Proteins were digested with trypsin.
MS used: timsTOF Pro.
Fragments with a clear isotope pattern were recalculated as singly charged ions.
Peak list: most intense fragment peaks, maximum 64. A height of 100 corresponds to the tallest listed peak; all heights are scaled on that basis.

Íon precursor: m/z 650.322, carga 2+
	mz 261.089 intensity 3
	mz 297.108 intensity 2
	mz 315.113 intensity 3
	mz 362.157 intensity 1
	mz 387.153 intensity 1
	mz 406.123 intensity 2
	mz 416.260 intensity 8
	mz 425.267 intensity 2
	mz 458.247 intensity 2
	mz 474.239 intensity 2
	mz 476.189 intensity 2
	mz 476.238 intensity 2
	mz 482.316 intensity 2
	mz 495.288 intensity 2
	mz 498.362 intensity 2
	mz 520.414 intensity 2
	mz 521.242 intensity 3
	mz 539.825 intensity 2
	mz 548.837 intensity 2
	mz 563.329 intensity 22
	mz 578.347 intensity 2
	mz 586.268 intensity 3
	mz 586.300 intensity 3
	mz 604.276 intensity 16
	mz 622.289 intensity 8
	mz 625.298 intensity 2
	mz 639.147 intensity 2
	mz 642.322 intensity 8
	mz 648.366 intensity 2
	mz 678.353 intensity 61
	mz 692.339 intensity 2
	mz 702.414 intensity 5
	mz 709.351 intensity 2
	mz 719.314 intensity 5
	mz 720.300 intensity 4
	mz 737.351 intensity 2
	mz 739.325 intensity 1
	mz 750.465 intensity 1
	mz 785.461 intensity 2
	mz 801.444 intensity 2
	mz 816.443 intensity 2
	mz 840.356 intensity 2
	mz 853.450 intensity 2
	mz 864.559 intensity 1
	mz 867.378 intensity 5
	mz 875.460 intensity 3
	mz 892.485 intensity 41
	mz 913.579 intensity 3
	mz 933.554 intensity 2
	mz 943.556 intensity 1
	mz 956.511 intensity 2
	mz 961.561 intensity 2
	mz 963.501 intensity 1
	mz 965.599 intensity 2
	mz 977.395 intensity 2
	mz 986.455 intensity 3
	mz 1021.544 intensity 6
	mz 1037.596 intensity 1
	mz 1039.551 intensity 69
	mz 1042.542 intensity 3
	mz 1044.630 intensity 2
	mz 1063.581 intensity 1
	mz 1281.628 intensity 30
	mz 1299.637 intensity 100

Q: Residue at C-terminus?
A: Arginine, i.e. R.

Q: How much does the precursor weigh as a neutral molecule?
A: Computed: 1298.629 Da. Method: (m/z − 1.00728) × 2.

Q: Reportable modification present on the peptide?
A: Yes, list hydroxyisobutyrylation on K4.

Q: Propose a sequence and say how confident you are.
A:
* EMFK(hib)DFQLR (prob. 90%)

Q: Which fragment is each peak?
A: [(261.089, "b2"), (416.260, "y3"), (563.329, "y4"), (604.276, "b4-H2O"), (622.289, "b4"), (678.353, "y5"), (875.460, "y6-NH3"), (892.485, "y6"), (1021.544, "y7-H2O"), (1039.551, "y7"), (1299.637, "precursor")]

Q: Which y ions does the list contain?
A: y3, y4, y5, y6 and y7.

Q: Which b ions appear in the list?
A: b2 and b4.